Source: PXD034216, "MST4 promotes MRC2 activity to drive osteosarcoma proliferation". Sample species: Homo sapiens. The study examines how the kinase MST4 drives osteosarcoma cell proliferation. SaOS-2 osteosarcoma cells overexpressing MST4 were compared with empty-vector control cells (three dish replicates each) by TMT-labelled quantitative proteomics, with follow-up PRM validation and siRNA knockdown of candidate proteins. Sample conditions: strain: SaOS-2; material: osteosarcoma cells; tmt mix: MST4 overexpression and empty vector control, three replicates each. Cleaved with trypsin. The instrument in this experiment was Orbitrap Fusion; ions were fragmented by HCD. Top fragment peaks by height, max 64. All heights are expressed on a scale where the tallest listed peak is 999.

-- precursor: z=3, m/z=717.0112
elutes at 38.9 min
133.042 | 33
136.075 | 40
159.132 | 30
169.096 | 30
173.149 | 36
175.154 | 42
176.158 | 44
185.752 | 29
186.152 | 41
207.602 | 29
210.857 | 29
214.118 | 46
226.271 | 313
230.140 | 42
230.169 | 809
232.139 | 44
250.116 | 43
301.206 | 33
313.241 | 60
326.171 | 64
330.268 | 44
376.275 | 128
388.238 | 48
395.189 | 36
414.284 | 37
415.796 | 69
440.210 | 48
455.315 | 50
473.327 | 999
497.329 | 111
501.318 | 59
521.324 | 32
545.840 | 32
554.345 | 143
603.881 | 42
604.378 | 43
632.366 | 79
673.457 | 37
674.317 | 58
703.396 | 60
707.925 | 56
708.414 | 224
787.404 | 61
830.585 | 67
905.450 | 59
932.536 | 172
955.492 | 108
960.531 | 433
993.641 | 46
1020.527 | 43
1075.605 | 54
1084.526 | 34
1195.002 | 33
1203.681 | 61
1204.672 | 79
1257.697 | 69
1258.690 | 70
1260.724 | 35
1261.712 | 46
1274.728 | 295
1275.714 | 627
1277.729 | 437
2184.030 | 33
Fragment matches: y2 232.139, y6 674.317, y7 787.404, y9 955.492, y10 1084.526, b1 301.206, b2 388.238, b3 501.318, b4 632.366, b5 703.396, b7 905.450, a3 473.327, C(cam) immonium 133.042, intact tag 230.169
Top hit: [+229.1629]-ASIMASDC[+57.0215]EPALNQAEGR (0.99)
Modified residues: a TMT 6/10/11-plex tag on the N-terminus and carbamidomethylation on C8; Calculated monoisotopic mass: 2148.0142 Da; Bonds covered: 11 of 17; Measured neutral mass: 2148.012 Da; Order not shown by the fragments: S6-D7, P10-A11, N13-E16, G17-R18